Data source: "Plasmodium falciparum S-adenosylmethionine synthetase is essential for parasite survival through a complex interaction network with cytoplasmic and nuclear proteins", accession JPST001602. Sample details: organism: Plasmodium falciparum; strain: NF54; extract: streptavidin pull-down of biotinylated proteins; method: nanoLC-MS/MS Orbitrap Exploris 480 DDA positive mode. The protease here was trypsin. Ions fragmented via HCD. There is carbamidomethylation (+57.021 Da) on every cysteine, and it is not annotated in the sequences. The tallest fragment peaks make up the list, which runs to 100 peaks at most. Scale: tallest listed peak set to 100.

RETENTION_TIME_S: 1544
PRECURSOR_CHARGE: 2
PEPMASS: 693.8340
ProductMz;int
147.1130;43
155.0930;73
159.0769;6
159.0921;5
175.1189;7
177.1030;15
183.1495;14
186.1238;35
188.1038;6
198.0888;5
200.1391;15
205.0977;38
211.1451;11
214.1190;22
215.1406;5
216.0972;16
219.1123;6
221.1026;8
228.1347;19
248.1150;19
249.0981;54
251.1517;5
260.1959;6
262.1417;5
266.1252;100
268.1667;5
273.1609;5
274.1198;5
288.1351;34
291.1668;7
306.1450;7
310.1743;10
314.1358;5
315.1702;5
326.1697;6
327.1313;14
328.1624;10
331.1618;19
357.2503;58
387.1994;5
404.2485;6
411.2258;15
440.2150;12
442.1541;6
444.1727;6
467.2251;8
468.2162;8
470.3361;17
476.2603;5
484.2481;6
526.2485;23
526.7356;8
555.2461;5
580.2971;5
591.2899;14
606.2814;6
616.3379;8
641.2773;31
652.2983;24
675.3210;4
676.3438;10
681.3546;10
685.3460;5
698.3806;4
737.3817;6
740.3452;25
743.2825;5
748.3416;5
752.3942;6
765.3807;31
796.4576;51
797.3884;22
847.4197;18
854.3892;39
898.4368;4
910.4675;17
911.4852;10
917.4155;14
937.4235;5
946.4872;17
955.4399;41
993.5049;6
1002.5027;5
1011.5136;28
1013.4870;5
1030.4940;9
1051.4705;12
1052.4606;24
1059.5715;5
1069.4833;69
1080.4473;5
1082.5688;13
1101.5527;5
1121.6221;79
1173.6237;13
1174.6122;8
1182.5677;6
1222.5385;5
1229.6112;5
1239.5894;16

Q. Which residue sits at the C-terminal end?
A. Lysine, symbol K.

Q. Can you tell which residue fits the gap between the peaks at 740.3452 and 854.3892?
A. The interval measures 114.0440 and matches asparagine (N), residue mass 114.0429.

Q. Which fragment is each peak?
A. y1 (147.1130) | y2 (310.1743) | y3 (411.2258) | y4 (526.2485) | y5 (641.2773) | y6 (740.3452) | y7 (854.3892) | y8 (955.4399) | y9 (1069.4833) | y10 (1182.5677) | y11 (1239.5894) | b2 (205.0977) | y8-H2O (937.4235) | y9-H2O (1051.4705) | y9-NH3 (1052.4606) | y9-NH3++ (526.7356) | b11-H2O (1222.5385) | a2 (177.1030) | NVDD internal (444.1727)

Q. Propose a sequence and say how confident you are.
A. FGINTNVDDTYK (prob. 99%)
Another precursor seems to contribute: HQPIDPNDIPLK (2+, m/z 693.88): y2 (260.1959) | b2 (266.1252) | y3 (357.2503) | y4 (470.3361) | b4 (476.2603) | b5 (591.2899) | y7 (796.4576) | y8 (911.4852) | b8 (917.4155) | b9 (1030.4940) | y10 (1121.6221)